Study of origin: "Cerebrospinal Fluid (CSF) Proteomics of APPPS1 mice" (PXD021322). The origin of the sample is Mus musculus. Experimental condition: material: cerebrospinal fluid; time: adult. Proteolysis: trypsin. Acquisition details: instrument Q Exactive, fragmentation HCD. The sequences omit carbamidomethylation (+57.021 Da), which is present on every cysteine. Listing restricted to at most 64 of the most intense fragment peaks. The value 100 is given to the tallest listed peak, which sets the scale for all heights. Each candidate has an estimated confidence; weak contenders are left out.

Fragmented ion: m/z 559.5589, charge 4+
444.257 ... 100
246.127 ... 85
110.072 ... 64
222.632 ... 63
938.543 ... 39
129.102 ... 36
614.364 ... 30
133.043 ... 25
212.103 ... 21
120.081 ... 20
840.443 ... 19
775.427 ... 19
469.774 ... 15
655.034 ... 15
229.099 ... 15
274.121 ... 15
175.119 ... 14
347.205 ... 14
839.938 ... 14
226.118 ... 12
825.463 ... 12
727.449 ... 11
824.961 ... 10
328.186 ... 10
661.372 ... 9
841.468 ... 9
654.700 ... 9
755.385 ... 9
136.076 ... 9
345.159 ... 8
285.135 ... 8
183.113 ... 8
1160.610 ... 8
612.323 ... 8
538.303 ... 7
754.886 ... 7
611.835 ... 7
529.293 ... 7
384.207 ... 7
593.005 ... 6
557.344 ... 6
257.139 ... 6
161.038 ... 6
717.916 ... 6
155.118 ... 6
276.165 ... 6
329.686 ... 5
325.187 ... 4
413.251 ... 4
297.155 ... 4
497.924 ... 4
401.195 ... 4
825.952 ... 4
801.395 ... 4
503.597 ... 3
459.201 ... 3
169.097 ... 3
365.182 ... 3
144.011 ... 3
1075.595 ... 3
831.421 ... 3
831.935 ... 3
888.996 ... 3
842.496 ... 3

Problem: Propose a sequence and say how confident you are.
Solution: CLANKVDLVFHPNIGLPATR - 99%

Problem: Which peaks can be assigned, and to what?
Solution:
175.12 y_1
276.17 y_2
347.21 y_3
444.26 y_4
222.63 y_4 2+
557.34 y_5
614.36 y_6
727.45 y_7
938.54 y_9
469.77 y_9 2+
1075.60 y_10
538.30 y_10 2+
611.84 y_11 2+
661.37 y_12 2+
717.92 y_13 2+
775.43 y_14 2+
824.96 y_15 2+
889.00 y_16 2+
593.01 y_16 3+
654.70 y_18 3+
274.12 b_2
345.16 b_3
459.20 b_4
801.40 b_7
401.20 b_7 2+
1160.61 b_10
754.89 b_13 2+
503.60 b_13 3+
839.94 b_15 2+
529.29 y_10-H2O 2+
831.42 b_15-NH3 2+
133.04 a_1
246.13 a_2
169.10 internal-PA
212.10 internal-PN
257.14 internal-FH-CO
285.14 internal-FH
325.19 internal-PNI
328.19 internal-VDL
413.25 internal-ANKV
110.07 immonium H
120.08 immonium F
655.03 y_18 3+ isotope
755.39 b_13 2+ isotope
825.46 y_15 2+ isotope
840.44 b_15 2+ isotope

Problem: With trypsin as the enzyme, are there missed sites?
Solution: 1; cleavage was missed after K5.

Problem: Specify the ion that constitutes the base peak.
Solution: m/z 444.257 represents y_4, namely the last 4 residues (PATR), charge 1+.

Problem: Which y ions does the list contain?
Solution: y1, y2, y3, y4, y5, y6, y7, y9, y10, y11, y12, y13, y14, y15, y16 and y18.

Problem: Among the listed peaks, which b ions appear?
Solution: b2, b3, b4, b7, b10, b13 and b15.